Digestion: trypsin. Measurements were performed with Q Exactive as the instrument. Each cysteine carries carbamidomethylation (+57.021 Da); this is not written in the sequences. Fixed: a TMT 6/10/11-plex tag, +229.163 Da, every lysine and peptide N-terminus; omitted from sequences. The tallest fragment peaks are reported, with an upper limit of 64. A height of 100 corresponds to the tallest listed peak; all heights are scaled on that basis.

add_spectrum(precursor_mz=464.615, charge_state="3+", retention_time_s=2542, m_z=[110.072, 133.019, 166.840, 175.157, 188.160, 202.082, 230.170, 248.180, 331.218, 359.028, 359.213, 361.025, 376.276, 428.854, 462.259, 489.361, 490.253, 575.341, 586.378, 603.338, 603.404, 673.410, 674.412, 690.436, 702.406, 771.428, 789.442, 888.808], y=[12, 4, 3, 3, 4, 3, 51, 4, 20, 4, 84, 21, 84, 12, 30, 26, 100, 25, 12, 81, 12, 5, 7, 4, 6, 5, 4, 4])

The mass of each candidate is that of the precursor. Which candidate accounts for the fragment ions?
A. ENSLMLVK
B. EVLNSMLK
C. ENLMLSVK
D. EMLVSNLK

D, namely EMLVSNLK. Totals of matched b and y ions: 2 for A, 3 for B, 2 for C and 9 for D.

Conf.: very high, 99%
Fragment ions:
m/z 202.082: internal-SN
m/z 230.170: cleaved tag
m/z 331.218: a1
m/z 359.213: b1
m/z 376.276: y1
m/z 462.259: a2
m/z 489.361: y2
m/z 490.253: b2
m/z 575.341: a3
m/z 586.378: y3-17
m/z 603.338: b3
m/z 603.404: y3
m/z 673.410: y4-17
m/z 674.412: a4
m/z 690.436: y4
m/z 702.406: b4
m/z 771.428: b5-18
m/z 789.442: b5